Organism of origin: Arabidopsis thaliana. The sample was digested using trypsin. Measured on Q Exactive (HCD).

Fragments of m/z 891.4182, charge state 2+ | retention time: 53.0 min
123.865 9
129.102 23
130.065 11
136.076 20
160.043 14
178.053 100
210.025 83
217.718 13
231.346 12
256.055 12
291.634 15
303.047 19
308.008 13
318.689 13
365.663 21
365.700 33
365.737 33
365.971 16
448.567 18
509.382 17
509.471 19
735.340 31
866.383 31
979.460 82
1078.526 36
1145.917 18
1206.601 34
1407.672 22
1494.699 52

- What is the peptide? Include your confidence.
  WTSSNQVLMEVAC[+57.0215]TR 99%

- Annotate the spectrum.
  y6 = 735.340; y7 = 866.383; y8 = 979.460; y9 = 1078.526; y10 = 1206.601; y12 = 1407.672; y13 = 1494.699

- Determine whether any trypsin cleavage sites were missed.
  It has none.